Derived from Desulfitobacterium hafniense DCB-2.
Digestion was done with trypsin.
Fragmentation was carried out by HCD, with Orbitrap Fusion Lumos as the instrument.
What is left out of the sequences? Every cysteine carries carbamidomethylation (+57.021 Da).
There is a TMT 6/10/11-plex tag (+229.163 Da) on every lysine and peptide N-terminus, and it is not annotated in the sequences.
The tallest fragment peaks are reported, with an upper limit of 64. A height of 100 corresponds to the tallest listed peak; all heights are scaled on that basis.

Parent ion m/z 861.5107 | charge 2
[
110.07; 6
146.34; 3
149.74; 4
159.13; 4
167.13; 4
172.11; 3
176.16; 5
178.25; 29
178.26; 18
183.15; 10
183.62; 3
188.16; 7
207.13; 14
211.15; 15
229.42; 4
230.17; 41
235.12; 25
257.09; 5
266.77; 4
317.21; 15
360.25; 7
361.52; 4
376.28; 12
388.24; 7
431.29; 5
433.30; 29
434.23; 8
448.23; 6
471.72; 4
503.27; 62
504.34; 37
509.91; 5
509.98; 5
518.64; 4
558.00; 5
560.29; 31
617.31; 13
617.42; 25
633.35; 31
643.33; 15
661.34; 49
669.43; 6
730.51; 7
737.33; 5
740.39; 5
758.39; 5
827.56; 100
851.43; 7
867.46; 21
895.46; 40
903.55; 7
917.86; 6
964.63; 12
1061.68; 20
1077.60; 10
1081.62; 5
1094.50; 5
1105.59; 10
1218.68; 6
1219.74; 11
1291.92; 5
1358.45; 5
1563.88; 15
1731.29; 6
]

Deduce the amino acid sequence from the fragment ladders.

Precursor at m/z 861.5107 and 2+, hence neutral mass 1721.007 Da.

y series | from C-terminus | start H2O + H+ (19.018):
y1 376.28: +357.26 = K(+229.16)
y2 433.30: +57.02 = G
y3 504.34: +71.04 = A
y4 617.42: +113.08 = L/I
y5 730.51: +113.09 = L/I
y6 827.56: +97.05 = P
y7 964.63: +137.07 = H
y8 1061.68: +97.05 = P
y10 1219.74: +158.06 = a gap (could be A + S, or G + T, in either order)
Going from the last y ion to the whole peptide (MH+): 502.27 = a gap (could be C(+57.02) + L/I, or S + W, after taking off the terminal +229.16, in either order)

The b-ion series, read from the N-terminus, with a start of 1.007 (one proton):
b1 317.21: +316.20 = S with the terminal +229.16
b2 388.24: +71.03 = A
b3 503.27: +115.03 = D
b4 560.29: +57.02 = G
b5 661.34: +101.05 = T
b6 758.39: +97.05 = P
b7 895.46: +137.07 = H
b9 1105.59: +210.13 = a gap (could be L/I + P, in either order)
b10 1218.68: +113.09 = L/I
Interval from the last b ion to the full peptide (MH+ less H2O): 485.32 = a gap (could be K(+229.16) + Q, in either order)

The match is SADGTPHPIIAGK (calculated mass 1720.988 Da). The steps do not tell L from I, so the letters chosen there are not shown by the ladders.

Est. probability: 0.99
Labelled peaks: 110.07 imm. H | 183.15 int PI-CO | 207.13 int PH-CO | 211.15 int PI | 230.17 cleaved tag | 235.12 int PH | 317.21 b1 | 360.25 a2 | 376.28 y1 | 388.24 b2 | 433.30 y2 | 448.23 b7++ | 503.27 b3 | 504.34 y3 | 560.29 b4 | 617.42 y4 | 633.35 a5 | 643.33 b5-H2O | 661.34 b5 | 730.51 y5 | 740.39 b6-H2O | 758.39 b6 | 827.56 y6 | 867.46 a7 | 895.46 b7 | 964.63 y7 | 1061.68 y8 | 1077.60 a9 | 1105.59 b9 | 1218.68 b10 | 1219.74 y10